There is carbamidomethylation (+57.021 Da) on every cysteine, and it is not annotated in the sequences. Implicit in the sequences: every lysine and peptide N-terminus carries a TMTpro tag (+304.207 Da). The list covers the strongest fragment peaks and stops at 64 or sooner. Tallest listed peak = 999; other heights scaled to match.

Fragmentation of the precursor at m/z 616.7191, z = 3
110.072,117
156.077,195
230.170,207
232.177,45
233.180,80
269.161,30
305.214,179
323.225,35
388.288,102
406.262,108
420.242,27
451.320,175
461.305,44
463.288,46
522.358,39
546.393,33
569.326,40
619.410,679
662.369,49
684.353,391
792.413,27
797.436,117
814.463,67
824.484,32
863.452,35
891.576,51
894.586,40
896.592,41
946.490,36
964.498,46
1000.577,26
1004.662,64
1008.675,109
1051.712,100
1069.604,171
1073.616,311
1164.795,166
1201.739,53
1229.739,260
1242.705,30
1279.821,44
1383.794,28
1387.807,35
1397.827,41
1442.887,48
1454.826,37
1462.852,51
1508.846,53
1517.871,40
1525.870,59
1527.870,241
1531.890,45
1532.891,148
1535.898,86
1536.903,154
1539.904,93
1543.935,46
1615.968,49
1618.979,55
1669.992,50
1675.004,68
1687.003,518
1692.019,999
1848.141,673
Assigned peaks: y1 +K 451.320 | y2 +A 522.358 | y3 +P 619.410 | y4 +K 1051.712 | y5 +I 1164.795 | y6 +D 1279.821 | y7 +Y 1442.887 | b1 +T 406.262 | b2 +Y 569.326 | b3 +D 684.353 | b4 +I 797.436 | b5 +K 1229.739 | b7 +PA 1397.827 | a5 1201.739 | precursor 1848.141 | int. YDIK 824.484 | cleaved tag 305.214
Peptide: TYDIKPAK
Assignment confidence: 0.99
Molecular formula: C67[13C]21H145N13[15N]6O22 | Monoisotopic mass: 1847.1338 Da | Backbone bonds with an ion: 7 of 7 | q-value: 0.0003

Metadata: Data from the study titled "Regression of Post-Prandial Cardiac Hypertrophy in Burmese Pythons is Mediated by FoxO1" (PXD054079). The sample was prepared from Python bivittatus. Sample conditions: material: heart ventricle tissue; mixed: pooled feeding timepoints (TMT multiplex). Protease for the digest: trypsin. Measured on Q Exactive HF-X. These are deconvoluted peaks, so an ion of higher charge, the precursor included, can appear at its 1+ m/z.